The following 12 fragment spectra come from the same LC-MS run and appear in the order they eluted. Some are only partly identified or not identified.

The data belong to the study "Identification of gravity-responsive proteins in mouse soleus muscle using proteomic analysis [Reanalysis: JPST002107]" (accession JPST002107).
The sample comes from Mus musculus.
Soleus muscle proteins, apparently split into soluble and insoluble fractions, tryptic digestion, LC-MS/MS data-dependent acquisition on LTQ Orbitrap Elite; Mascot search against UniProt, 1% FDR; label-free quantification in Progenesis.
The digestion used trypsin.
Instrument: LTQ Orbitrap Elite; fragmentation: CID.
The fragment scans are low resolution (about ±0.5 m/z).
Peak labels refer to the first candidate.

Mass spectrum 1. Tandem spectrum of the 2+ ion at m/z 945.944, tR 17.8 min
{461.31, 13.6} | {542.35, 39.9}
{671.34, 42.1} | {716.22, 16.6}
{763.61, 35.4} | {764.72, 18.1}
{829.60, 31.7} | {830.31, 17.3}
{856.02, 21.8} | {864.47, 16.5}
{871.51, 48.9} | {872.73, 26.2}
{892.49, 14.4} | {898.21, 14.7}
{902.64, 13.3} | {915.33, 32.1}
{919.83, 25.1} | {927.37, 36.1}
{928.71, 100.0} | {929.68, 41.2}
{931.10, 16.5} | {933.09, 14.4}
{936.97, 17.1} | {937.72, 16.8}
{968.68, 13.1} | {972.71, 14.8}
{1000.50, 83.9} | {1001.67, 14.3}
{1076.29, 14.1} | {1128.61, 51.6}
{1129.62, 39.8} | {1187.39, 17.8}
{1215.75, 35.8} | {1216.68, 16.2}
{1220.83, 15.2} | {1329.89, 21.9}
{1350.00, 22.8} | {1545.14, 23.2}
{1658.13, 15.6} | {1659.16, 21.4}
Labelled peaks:
461.31	y4
542.35	b4
671.34	b5
716.22	b12 2+
763.61	y7
764.72	y7 13C
829.60	b14 2+
871.51	b7
936.97	precursor-H2O 2+
1000.50	b8
1001.67	b8 13C
1128.61	b9
1129.62	b9 13C
1215.75	b10
1216.68	b10 13C
1220.83	y11
1329.89	b11
1350.00	y12
1658.13	b14
Plausible peptides:
#1 (+57.02)-RQAEEAEEQSNTNLSK | 50%
#2 RQAE(+57.02)EAEEQSNTNLSK | 15%
Localization is not certain.
Measured neutral mass: 1889.873 Da

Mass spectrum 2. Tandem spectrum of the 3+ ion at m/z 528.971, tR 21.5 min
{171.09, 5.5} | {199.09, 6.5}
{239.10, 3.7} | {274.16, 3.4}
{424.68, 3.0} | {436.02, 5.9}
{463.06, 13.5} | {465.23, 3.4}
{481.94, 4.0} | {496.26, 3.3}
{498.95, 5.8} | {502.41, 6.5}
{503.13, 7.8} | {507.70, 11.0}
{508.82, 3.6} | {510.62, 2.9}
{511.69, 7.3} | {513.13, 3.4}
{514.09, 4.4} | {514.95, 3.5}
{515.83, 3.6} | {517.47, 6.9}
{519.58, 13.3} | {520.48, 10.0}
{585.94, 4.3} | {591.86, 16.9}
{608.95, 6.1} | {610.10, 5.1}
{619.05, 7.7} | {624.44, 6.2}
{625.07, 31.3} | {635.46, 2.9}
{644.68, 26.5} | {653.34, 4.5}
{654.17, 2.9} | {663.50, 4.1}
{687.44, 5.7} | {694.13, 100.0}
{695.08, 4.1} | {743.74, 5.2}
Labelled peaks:
171.09	a2
199.09	b2
463.06	y12 3+
515.83	y8 2+
608.95	y10 2+
644.68	y11 2+
663.50	b12 2+
694.13	y12 2+
Plausible peptides:
#1 VVVAADK(+57.02)AKEQELK | 15%
#2 VVVAADKAK(+57.02)EQELK | 15%
#3 VVVAADKAKE(+57.02)QELK | 5%
Localization is not certain.
Measured neutral mass: 1583.891 Da

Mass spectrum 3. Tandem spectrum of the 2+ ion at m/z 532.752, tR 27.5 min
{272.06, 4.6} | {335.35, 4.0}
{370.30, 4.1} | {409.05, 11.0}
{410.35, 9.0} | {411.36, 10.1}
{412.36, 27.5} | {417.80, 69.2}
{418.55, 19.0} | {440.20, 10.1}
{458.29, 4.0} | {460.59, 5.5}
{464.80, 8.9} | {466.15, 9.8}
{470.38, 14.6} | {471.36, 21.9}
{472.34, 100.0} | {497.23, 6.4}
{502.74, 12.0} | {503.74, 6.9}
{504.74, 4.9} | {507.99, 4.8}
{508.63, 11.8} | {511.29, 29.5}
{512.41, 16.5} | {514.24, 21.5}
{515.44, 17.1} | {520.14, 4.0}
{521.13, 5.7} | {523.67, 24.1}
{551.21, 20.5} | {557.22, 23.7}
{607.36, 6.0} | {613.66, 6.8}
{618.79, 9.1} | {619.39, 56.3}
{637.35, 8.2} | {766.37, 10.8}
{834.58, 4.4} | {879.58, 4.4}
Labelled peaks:
335.35	y2
410.35	b4-H2O
411.36	b4-NH3
440.20	y6 2+
466.15	y3
497.23	y7 2+
523.67	precursor-H2O 2+
637.35	y4
766.37	y5
879.58	y6
Plausible peptides:
#1 ANLEK(+43.01)MC(+57.02)R | 40%
Measured neutral mass: 1063.489 Da

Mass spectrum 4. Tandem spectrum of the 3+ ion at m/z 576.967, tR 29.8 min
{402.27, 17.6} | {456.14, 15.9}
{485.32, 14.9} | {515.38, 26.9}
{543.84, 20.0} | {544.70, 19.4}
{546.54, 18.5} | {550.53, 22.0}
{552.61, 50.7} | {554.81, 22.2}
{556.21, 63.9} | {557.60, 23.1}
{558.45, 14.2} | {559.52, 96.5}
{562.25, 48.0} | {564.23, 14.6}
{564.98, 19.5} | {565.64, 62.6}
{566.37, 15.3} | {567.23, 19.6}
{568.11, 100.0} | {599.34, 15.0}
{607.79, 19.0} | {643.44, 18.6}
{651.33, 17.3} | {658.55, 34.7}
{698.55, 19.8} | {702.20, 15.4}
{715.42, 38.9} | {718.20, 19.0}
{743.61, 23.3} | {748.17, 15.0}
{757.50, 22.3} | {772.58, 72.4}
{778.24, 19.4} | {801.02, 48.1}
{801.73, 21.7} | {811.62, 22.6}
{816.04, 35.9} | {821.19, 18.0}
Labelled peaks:
402.27	y3
515.38	y4
543.84	b9 2+
607.79	b10 2+
643.44	y5
743.61	y12 2+
757.50	y6
778.24	b13 2+
801.02	y13 2+
Plausible peptides:
#1 KDGEEIDK(+57.02)NQINIR | 25%
#2 KDGE(+57.02)EIDKNQINIR | 10%
#3 KDGEE(+57.02)IDKNQINIR | 10%
#4 (+57.02)-KDGEEIDKNQINIR | 10%
Localization is not certain.
Measured neutral mass: 1727.879 Da

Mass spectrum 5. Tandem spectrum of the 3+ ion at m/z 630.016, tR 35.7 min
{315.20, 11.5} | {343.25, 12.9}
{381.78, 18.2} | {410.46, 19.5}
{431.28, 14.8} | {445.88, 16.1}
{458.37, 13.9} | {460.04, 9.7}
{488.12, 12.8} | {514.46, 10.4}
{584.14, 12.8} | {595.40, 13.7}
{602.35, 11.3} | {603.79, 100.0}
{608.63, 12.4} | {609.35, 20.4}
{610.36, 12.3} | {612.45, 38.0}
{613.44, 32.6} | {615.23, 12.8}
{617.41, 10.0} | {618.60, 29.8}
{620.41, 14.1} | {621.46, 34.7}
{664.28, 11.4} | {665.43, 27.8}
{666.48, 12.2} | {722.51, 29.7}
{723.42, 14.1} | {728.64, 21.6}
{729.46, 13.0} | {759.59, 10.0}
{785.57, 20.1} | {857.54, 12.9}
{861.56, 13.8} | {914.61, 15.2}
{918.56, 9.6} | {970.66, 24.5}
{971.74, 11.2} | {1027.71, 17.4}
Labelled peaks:
315.20	y3
381.78	b7 2+
431.28	b8 2+
488.12	b9 2+
514.46	y9 2+
612.45	y11 2+
665.43	b6
666.48	b6 13C
728.64	y6
729.46	y6 13C
785.57	y7
861.56	b8
914.61	y8
1027.71	y9
Plausible peptides:
#1 ARPEPNPVIEGDLK(+57.02)PAK | 60%
#2 ARPEPNPVIE(+57.02)GDLKPAK | 5%
#3 ARPEPNPVIEGD(+57.02)LKPAK | 5%
Localization is not certain.
Measured neutral mass: 1887.026 Da

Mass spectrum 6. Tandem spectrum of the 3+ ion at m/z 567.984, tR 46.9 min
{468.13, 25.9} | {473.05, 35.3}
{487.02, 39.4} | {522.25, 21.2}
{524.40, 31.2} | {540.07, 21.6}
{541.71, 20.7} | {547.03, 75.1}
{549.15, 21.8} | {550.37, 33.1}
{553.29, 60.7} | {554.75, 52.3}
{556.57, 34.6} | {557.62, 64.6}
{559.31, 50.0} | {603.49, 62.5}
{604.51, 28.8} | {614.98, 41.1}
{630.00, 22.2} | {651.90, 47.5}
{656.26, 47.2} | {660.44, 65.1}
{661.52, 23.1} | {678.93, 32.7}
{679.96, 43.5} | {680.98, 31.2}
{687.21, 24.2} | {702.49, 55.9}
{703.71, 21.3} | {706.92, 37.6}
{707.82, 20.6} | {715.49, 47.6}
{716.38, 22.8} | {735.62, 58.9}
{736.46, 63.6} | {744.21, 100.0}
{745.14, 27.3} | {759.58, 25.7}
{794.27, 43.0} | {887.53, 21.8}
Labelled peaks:
473.05	y8 2+
550.37	b9 2+
603.49	y5
604.51	y5 13C
702.49	y6
715.49	y12 2+
887.53	b7
Plausible peptides:
#1 SK(+57.02)QLEDELVSLQKK | 20%
#2 (+57.02)-SKQLEDELVSLQKK | 15%
#3 SKQLED(+57.02)ELVSLQKK | 15%
#4 SKQLE(+57.02)DELVSLQKK | 10%
Localization is not certain.
Measured neutral mass: 1700.930 Da

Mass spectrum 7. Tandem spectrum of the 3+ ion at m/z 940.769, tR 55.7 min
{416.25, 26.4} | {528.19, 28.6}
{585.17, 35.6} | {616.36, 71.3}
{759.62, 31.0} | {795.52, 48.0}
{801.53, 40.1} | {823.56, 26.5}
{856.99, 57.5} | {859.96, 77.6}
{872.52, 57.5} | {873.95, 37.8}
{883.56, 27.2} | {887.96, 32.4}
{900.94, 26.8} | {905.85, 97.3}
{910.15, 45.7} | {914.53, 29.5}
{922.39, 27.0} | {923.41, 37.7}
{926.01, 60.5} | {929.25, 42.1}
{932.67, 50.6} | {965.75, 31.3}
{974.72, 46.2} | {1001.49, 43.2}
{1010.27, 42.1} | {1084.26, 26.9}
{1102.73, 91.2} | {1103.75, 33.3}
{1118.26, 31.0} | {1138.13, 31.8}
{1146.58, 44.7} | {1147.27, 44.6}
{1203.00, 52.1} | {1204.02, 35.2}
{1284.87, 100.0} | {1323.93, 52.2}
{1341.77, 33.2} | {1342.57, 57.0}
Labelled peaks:
416.25	y3
528.19	b4
616.36	y5
759.62	b18 3+
856.99	y20 3+
900.94	b14-H2O 2+
910.15	b14 2+
974.72	b15 2+
1010.27	b16 2+
1147.27	y18 2+
1203.00	b19 2+
1284.87	y20 2+
1323.93	b21 2+
1342.57	y21 2+
Plausible peptides:
#1 HDC(+57.02)DLLREQYEEETEAK(+58.01)AELQR | 70%
Measured neutral mass: 2819.285 Da

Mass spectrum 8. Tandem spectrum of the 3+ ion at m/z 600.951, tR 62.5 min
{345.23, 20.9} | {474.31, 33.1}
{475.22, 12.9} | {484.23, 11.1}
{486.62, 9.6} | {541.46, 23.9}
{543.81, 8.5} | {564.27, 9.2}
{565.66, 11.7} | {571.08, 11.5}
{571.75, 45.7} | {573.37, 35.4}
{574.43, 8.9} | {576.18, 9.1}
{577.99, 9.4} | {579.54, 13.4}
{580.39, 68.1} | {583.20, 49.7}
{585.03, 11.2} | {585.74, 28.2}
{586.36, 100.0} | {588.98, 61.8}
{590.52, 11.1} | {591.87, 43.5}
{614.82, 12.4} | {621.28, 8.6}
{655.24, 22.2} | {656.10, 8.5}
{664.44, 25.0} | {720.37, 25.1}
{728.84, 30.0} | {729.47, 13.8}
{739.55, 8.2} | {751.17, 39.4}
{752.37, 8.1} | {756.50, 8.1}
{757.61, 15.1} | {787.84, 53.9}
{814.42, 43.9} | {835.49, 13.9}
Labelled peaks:
345.23	y3
474.31	y4
475.22	y4 13C
541.46	b9 2+
564.27	y9 2+
573.37	y5
574.43	y5 13C
614.82	b10 2+ or y10 2+
664.44	b11 2+
720.37	y6
728.84	b12 2+
751.17	y13 2+
757.61	b13 2+
835.49	y7
Plausible peptides:
#1 (+57.02)-NKDTGTYEDFVEGLR | 45%
#2 NK(+57.02)DTGTYEDFVEGLR | 20%
Localization is not certain.
Measured neutral mass: 1799.831 Da

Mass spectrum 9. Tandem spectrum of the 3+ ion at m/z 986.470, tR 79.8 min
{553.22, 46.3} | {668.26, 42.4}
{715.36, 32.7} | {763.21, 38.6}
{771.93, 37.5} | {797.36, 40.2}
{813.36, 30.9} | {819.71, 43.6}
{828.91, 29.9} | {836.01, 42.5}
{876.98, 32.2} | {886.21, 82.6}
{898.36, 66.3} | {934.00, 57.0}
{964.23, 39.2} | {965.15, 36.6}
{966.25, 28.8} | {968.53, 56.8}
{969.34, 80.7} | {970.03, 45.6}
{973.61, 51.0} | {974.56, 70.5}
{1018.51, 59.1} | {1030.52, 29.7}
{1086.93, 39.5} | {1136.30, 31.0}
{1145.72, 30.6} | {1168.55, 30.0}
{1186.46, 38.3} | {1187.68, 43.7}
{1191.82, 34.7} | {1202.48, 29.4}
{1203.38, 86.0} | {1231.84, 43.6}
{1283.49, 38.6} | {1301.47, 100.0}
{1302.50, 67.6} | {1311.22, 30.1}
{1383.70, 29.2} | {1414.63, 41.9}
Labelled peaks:
553.22	y5
668.26	y6
715.36	b13 2+
771.93	b14 2+
797.36	y7
828.91	y14 2+ or b15 2+
886.21	b16 2+
898.36	y8
973.61	b9
1168.55	y10-H2O
1186.46	y10
1187.68	b11
1202.48	b21 2+
1301.47	y11
1302.50	y11 13C
1414.63	y12
Plausible peptides:
#1 IHYTNTSGVLTLEILDC(+57.02)QTEDGGTYR at M+1 | 85%
Protein's organism: Mus musculus
Measured neutral mass: 2956.388 Da (M+1 peak)

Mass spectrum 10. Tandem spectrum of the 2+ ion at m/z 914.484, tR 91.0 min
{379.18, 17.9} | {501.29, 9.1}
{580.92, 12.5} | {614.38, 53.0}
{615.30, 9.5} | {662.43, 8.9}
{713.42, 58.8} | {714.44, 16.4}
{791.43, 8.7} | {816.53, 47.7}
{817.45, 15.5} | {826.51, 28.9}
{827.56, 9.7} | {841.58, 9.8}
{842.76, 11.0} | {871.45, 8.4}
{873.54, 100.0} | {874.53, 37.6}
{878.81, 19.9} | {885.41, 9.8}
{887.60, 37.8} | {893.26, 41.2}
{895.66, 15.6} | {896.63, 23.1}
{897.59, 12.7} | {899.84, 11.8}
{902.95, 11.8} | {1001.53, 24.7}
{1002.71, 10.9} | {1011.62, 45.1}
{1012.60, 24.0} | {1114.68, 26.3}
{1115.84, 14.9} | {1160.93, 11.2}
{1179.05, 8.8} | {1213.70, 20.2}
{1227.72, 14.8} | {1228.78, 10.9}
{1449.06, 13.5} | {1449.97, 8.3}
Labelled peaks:
379.18	y3
501.29	y9 2+
662.43	y5
714.44	b6
816.53	y7
817.45	y7 13C
827.56	b7
842.76	y15 2+
873.54	y8
874.53	y8 13C
1001.53	y9
1002.71	y9 13C
1012.60	b9
1114.68	y10
1115.84	y10 13C
1213.70	y11
Plausible peptides:
#1 (+43.01)-TTQQIVLQGPGPWGFR | 85%
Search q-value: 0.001
Protein's organism: Mus musculus
Measured neutral mass: 1826.953 Da

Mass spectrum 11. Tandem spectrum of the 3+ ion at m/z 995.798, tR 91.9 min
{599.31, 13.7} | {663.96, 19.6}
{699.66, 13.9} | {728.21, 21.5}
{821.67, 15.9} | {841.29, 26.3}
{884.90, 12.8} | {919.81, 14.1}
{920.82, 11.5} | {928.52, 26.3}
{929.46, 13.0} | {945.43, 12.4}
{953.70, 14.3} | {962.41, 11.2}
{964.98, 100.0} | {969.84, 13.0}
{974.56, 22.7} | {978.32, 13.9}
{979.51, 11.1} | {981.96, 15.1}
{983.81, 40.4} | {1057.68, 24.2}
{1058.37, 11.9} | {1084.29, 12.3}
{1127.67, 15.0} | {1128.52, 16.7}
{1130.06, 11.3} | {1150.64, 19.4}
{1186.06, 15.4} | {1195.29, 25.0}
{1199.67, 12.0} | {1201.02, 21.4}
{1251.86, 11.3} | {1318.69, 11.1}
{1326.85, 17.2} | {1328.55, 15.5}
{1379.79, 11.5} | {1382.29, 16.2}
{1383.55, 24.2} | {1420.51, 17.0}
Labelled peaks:
599.31	y5
728.21	y6
821.67	y15 2+
841.29	y7
919.81	y24 3+ or b16-H2O 2+
928.52	y8
929.46	y8 13C
1128.52	y10
1186.06	y21 2+
1199.67	y11
1326.85	b23 2+
1328.55	y12
1382.29	b24-H2O 2+
Plausible peptides:
#1 QVEQEKC(+57.02)ELQAALEEAEASLEHEEGK at M+1 | 75%
#2 QIDQEK(+58.01)SELQASLEEAEASLEHEEGK | 10%
Another sequence also explains some of the peaks.
Measured neutral mass: 2984.372 Da (M+1 peak)

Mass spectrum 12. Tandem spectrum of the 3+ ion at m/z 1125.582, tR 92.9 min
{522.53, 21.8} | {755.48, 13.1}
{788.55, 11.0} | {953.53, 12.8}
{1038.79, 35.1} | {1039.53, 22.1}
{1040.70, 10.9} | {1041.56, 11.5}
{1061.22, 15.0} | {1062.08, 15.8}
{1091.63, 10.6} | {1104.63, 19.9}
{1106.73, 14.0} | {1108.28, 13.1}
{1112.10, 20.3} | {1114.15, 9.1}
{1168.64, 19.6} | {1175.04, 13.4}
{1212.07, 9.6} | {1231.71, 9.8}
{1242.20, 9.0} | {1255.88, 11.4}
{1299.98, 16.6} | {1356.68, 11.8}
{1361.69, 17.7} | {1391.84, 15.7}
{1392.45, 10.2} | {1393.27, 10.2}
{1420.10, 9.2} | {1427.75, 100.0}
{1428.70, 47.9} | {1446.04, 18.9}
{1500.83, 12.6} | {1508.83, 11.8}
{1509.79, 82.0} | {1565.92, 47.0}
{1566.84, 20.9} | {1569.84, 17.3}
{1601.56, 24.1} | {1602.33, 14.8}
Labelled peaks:
522.53	y4
755.48	b8
788.55	b16-H2O 2+
953.53	y9
1038.79	b21 2+
1168.64	y11
1212.07	b24 2+
1356.68	b27 2+
1391.84	b28 2+
1508.83	b30 2+
1569.84	y15
Plausible peptides:
#1 (+57.02)-AALSAGKVPPETIDSVIVGNVMQSSSDAAYLAR | 25%
#2 AALSAGK(+57.02)VPPETIDSVIVGNVMQSSSDAAYLAR | 10%
Localization is not certain.
Measured neutral mass: 3373.724 Da